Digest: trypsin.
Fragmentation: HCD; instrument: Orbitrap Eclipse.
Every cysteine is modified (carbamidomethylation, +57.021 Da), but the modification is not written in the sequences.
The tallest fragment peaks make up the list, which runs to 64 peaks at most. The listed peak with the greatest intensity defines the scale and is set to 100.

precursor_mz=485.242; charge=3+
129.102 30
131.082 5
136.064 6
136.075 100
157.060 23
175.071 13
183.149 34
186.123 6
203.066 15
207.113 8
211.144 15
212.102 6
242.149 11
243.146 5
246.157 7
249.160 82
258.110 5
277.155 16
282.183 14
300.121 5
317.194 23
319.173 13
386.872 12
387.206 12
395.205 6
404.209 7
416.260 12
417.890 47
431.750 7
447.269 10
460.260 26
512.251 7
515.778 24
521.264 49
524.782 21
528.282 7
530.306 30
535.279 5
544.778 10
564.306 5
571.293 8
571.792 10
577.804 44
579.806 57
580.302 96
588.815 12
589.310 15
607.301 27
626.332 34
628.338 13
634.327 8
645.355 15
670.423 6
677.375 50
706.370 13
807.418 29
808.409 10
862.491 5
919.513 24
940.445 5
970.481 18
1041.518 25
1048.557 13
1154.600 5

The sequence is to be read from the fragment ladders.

Taking the precursor at m/z 485.242 with its charge of 3+, we get a neutral mass of 1452.704 Da.

With water plus a proton (19.018) as the starting point, the y ladder from the C-terminus reads:
y 319.173: +300.155 = an unread stretch
y 447.269: +128.096 = K
y 607.301: +160.032 = C(+57.02)
y 706.370: +99.069 = V
y 807.418: +101.048 = T
y 970.481: +163.063 = Y
y 1041.518: +71.037 = A
y 1154.600: +113.082 = L/I
MH+ - last y ion: 299.11 = an unread stretch

b series | from N-terminus | start H+ (1.007):
b2 203.066: +202.059 = a gap that could be A + M, or D + S
b3 300.121: +97.055 = P

The steps fix [gap 202.059]PLAYTVCK[gap 300.155], where a mass stands for residues that they leave open. Mass does not tell L from I, so L stands for either.

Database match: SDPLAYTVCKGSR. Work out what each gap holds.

SD weighs 202.059, for the gap of 202.059.
GSR weighs 300.155, for the gap of 300.155.
Its calculated mass is 1452.703 Da, and the precursor gives 1452.704.

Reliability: confident
Explained peaks: 319.173 [y3 +GSR], 447.269 [y4 +K], 607.301 [y5 +C], 706.370 [y6 +V], 807.418 [y7 +T], 404.209 [y7++], 970.481 [y8 +Y], 1041.518 [y9 +A], 521.264 [y9++], 1154.600 [y10 +L], 577.804 [y10++], 626.332 [y11++ +P], 417.890 [y11+++], 203.066 [b2 +SD], 300.121 [b3 +P], 395.205 [y7-H2O++], 175.071 [a2], 282.183 [internal PLA], 136.075 [immonium Y]